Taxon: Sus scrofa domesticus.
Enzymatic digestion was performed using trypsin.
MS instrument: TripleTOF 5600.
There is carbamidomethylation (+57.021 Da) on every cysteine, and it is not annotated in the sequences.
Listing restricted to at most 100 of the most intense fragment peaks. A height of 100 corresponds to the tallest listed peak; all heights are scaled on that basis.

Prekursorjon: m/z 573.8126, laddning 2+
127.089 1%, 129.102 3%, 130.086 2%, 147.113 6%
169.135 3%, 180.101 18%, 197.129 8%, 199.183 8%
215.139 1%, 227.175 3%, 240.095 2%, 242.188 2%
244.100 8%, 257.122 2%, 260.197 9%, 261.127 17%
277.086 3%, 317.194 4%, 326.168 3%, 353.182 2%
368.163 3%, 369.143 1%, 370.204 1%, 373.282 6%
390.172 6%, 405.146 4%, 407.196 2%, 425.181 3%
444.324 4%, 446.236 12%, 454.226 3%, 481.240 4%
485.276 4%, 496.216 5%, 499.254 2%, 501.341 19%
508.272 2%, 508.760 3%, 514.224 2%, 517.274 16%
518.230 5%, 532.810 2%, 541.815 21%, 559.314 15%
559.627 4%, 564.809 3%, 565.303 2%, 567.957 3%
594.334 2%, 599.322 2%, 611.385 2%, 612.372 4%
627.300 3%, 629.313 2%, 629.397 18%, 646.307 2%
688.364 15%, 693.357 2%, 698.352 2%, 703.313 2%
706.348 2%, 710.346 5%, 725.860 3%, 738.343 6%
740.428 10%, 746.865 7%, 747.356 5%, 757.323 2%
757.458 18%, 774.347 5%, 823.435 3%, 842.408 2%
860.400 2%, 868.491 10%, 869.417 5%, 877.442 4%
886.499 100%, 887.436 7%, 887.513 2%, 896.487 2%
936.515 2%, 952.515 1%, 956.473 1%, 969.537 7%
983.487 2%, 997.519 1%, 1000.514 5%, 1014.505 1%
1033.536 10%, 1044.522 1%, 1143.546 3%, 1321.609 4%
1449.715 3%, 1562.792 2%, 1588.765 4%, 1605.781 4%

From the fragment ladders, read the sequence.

The neutral mass calculated from the precursor m/z 573.8126 and charge 2+ is 1145.611 Da.

y series, reading in from the C-terminus, initial value water plus a proton (19.018):
y1 147.113: +128.095 = K
y2 260.197: +113.084 = L/I
y3 373.282: +113.085 = L/I
y4 444.324: +71.042 = A
y5 501.341: +57.017 = G
y6 629.397: +128.056 = Q
y7 757.458: +128.061 = Q
y8 886.499: +129.041 = E
y9 1033.536: +147.037 = M(+15.99)
What is left from the last y ion to MH+: 113.08 = L/I

From a start of one proton (1.007), the b ions read from the N-terminal end:
b2 261.127: +260.120 = a gap, perhaps L/I + M(+15.99), or P + Y
b3 390.172: +129.045 = E
b4 518.230: +128.058 = Q
b6 703.313: +185.083 = a gap, perhaps A + N, or G + Q
b7 774.347: +71.034 = A
b8 887.436: +113.089 = L/I
b9 1000.514: +113.078 = L/I
From the end of the b ladder to the whole peptide (MH+, less water): 128.09 = K

So the match is LM[Oxidation]EQQGALLK, and its mass works out to 1145.611 Da. Note that the steps do not separate L from I.

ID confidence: 99%
Fragment annotation:
129.102	y1-18
130.086	y1-17
147.113	y1
197.129	b2-64
199.183	internal LL-28
227.175	internal LL
242.188	y2-18
260.197	y2
261.127	b2
277.086	internal M[Oxidation]E
373.282	y3
390.172	b3
405.146	internal M[Oxidation]EQ
444.324	y4
485.276	y9-64^2
501.341	y5
508.272	y9-18^2
508.760	y9-17^2
517.274	y9^2
518.230	b4
541.815	parent-64^2
564.809	parent-18^2
565.303	parent-17^2
612.372	y6-17
629.397	y6
703.313	b6
710.346	b7-64
740.428	y7-17
757.323	b7-17
757.458	y7
774.347	b7
823.435	b8-64
868.491	y8-18
869.417	b8-18
886.499	y8
887.436	b8
936.515	b9-64
969.537	y9-64
983.487	b9-17
1000.514	b9
1033.536	y9